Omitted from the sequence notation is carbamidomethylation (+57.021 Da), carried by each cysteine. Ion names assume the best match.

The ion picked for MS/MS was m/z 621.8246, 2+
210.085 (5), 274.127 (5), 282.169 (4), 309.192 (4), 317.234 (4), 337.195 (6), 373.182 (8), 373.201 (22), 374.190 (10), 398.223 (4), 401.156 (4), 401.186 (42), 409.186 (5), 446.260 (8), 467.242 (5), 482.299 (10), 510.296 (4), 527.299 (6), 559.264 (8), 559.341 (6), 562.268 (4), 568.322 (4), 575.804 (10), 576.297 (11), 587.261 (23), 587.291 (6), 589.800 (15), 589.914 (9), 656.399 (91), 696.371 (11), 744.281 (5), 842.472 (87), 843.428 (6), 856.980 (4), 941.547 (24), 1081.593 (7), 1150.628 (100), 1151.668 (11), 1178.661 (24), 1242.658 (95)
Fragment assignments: 274.127 = a2, 401.186 = b3, 446.260 = y4, 559.341 = y5, 587.261 = b4, 656.399 = y6, 842.472 = y7, 941.547 = y8, 1242.658 = prec
Potential peptides:
- [Acetyl]-MQVWPIEGIK 0.99
Theoretical neutral mass: 1241.6478 Da | Intensity explained: 53% | Bond coverage: 5 of 9 | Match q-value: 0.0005 | Precursor neutral mass: 1241.635 Da | Order not shown by the fragments: M1-Q2, E7-K10

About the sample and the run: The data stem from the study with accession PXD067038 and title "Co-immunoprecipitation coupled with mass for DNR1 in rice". Source organism: Oryza sativa. Sample conditions: strain: Zhonghua 11; genotype: pAct::DNR1-Flag transgenic; treatment: anti-Flag co-immunoprecipitation of DNR1-Flag; extract: anti-Flag immunoprecipitate, gel band. Proteolysis: trypsin. The instrument in this experiment was autoflex; ions were fragmented by CID.